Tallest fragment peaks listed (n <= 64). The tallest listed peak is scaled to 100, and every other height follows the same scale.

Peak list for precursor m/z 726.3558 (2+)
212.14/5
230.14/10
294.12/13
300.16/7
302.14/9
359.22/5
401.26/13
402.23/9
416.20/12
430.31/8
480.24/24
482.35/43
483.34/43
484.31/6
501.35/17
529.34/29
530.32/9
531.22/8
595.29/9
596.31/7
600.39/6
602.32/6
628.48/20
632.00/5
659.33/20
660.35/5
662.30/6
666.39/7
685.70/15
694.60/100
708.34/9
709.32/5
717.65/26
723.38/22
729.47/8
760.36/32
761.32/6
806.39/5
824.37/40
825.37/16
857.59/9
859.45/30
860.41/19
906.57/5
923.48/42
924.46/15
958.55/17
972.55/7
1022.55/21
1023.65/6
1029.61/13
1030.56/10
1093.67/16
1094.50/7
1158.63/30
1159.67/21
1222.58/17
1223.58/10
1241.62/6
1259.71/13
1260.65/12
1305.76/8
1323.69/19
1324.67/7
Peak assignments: y2 +M[Oxidation]K = 294.12 | y4 +GE = 480.24 | y5 +D = 595.29 | y6 +A = 666.39 | y7 +G = 723.38 | y8 +T = 824.37 | y9 +V = 923.48 | y10 +V = 1022.55 | y11 +A = 1093.67 | y12 +E = 1222.58 | y13 +T = 1323.69 | y13(2+) = 662.30 | b2 +KT = 230.14 | b3 +E = 359.22 | b4 +A = 430.31 | b5 +V = 529.34 | b6 +V = 628.48 | b7 +T = 729.47 | b9 +GA = 857.59 | b10 +D = 972.55 | b11 +G = 1029.61 | b12 +E = 1158.63 | y8-H2O = 806.39 | y9-NH3 = 906.57 | b2-H2O = 212.14 | a5 = 501.35 | a6 = 600.39 | parent-H2O(2+) = 717.65 | b5+i = 530.32 | y8+i = 825.37 | y9+i = 924.46 | y10+i = 1023.65 | b11+i = 1030.56 | y11+i = 1094.50 | b12+i = 1159.67 | y12+i = 1223.58 | y13+i = 1324.67
Sequences that fit:
- KTEAVVTGADGEM[Oxidation]K (prob. 0.99)
Modifications: oxidation on M13
Formula: C59H102N16O24S
Mass error: -0.2 ppm
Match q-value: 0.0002

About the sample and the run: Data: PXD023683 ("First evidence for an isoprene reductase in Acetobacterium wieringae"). Digestion: trypsin. Acquisition details: instrument Orbitrap Fusion Lumos, fragmentation HCD. Fragment masses are of low resolution, good to about 0.5 m/z.